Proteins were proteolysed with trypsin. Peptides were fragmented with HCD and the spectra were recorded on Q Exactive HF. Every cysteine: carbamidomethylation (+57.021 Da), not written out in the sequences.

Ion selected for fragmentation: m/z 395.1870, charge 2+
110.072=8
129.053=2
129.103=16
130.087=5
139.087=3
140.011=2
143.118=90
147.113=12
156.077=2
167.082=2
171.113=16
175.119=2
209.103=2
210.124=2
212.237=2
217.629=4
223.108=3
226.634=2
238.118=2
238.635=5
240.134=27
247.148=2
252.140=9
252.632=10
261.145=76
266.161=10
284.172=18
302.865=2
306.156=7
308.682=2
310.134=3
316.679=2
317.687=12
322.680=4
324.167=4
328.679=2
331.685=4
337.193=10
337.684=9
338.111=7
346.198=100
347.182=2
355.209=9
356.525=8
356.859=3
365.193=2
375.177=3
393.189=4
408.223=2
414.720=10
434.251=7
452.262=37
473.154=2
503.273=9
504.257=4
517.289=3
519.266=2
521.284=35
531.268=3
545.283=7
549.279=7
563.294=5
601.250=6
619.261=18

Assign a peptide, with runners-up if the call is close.
GIS[+79.9663]PAHK [very high]

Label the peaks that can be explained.
346.198 is precursor-H3PO4++; 143.118 is a2; 261.145 is y5-H3PO4++; 452.262 is y4; 521.284 is y5-H3PO4; 240.134 is b3-H3PO4; 284.172 is y2; 619.261 is y5; 171.113 is b2; 129.103 is y1-H2O; 147.113 is y1; 317.687 is y6-H3PO4++; 266.161 is y2-H2O; 355.209 is y3; 110.072 is imm. H; 338.111 is b3; 306.156 is internal-PAH; 545.283 is b6-H3PO4; 434.251 is y4-H2O; 601.250 is y5-H2O; 130.087 is y1-NH3; 310.134 is y5++; 209.103 is internal-AH; 473.154 is internal-S[+79.9663]PAH; 226.634 is y4++; 408.223 is b5-H3PO4

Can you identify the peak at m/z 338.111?
m/z 338.111 is assigned as b3, that is, the first 3 residues (GIS), charge 1+.

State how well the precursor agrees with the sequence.
Compared with the calculated m/z (395.1864), the error amounts to +1.6 ppm.

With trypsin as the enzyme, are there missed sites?
None.

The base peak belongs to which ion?
The annotation at m/z 346.198 is precursor-H3PO4++, which stands for the whole peptide after loss of phosphoric acid.